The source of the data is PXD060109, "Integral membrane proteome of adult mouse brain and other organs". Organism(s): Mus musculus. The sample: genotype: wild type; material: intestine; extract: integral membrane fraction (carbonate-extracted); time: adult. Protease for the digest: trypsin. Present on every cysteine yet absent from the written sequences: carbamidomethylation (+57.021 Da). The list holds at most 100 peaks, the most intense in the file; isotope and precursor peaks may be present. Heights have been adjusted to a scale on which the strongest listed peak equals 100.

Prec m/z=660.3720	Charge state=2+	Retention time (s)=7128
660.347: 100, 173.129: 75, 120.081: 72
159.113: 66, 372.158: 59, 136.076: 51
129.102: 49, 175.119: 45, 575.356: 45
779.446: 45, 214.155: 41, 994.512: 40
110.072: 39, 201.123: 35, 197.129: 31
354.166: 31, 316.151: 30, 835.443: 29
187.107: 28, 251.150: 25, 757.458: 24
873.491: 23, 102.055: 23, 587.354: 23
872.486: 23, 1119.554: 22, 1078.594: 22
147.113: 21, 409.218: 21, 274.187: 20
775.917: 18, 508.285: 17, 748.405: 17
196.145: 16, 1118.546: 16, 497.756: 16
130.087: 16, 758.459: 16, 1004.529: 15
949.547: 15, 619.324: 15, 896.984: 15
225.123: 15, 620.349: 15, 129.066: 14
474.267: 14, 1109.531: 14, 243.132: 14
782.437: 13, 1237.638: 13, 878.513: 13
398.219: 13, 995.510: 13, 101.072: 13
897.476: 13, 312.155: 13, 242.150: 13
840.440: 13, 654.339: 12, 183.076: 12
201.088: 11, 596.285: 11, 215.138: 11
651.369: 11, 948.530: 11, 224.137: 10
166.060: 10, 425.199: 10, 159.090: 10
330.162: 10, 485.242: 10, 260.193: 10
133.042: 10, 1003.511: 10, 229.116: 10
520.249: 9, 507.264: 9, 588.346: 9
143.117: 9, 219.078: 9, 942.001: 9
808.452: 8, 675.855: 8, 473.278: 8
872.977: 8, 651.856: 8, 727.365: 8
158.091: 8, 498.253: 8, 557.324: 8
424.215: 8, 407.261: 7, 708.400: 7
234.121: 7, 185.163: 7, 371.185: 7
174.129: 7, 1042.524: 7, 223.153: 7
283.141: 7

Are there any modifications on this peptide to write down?
Modifications to report: none.

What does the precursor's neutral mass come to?
1318.729 Da, found by subtracting 1.00728 from the m/z and multiplying the difference by 2.

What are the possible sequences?
* QIEAVGFPAFIK (0.99)

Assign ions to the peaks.
- a1, 101.072
- imm E, 102.055
- imm F, 120.081
- y1-H2O, 129.102
- y1-NH3, 130.087
- y1, 147.113
- a2, 214.155
- b2-H2O, 224.137
- b2-NH3, 225.123
- b2, 242.150
- y2, 260.193
- b3-NH3, 354.166
- y3, 407.261
- b4-H2O, 424.215
- b4-NH3, 425.199
- y5, 575.356
- p-H2O++, 651.369
- p-NH3++, 651.856
- b7-H2O, 727.365
- y7, 779.446
- y8, 878.513
- y9, 949.547
- b10-H2O, 1042.524
- y10, 1078.594

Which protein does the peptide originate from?
Copper-transporting ATPase 1 (Atp7a, Q64430), residues 228 to 239.

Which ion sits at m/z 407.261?
The ion observed at m/z 407.261 is y3. It represents the last 3 residues (FIK), charge 1+.

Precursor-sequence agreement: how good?
Against the calculated m/z of 660.3715, the error is +0.7 ppm.